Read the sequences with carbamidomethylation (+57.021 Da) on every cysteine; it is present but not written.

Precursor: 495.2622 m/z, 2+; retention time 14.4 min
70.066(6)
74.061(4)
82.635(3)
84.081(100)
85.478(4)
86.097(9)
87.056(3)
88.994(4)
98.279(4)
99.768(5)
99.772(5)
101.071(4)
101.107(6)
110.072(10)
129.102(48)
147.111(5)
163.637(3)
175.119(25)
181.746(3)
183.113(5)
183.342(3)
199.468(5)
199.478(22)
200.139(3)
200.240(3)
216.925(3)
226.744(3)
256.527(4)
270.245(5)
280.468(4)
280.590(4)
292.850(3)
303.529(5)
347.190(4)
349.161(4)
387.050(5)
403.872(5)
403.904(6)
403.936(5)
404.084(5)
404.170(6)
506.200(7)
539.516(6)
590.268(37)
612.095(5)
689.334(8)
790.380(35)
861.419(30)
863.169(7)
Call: KATVHYDR
Confidence: very strong, 99%
Mods: none
Molecular formula: C43H68N14O13
Calculated monoisotopic mass: 988.5090 Da
Cleavages seen: 5 of 7
Observed mass: 988.510 Da
Order not shown by the fragments: H5-D7
Matched peaks: imm(T) at 74.061 | imm(K-NH3) at 84.081 | a1 at 101.107 | imm(H) at 110.072 | y1 at 175.119 | b2-NH3 at 183.113 | b2 at 200.139 | y4 at 590.268 | y5 at 689.334 | y6 at 790.380 | y7 at 861.419

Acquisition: Source organism: Schistosoma mansoni. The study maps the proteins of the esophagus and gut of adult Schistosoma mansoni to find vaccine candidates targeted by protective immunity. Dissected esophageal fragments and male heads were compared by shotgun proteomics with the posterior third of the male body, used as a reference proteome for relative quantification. Protein cleavage by trypsin.